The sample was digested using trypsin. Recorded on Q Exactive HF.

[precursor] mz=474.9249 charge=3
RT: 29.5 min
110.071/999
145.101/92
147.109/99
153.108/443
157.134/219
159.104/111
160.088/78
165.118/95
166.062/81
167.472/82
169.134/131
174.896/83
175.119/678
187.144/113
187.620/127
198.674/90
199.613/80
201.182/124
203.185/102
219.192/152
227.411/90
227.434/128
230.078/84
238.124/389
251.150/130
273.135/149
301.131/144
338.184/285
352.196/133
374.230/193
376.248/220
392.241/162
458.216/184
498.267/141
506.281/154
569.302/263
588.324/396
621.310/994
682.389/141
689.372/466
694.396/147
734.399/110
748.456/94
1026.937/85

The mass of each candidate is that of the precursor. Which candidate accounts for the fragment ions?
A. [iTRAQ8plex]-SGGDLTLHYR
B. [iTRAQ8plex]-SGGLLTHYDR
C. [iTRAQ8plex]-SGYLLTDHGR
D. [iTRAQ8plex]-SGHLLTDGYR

A - [iTRAQ8plex]-SGGDLTLHYR. Matched b and y ions stand at 9 for A, 3 for B, 2 for C and 3 for D.

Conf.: 99%
Identified fragments:
110.07  imm(H)
621.31  b4
175.12  y1
689.37  y5
588.32  y4
238.12  y3²⁺
338.18  y2
458.22  y3-NH3
392.24  b1
506.28  b3
273.14  internal HY-CO
301.13  internal HY
352.20  internal TLH
251.15  internal LH
734.40  b5
230.08  internal GGD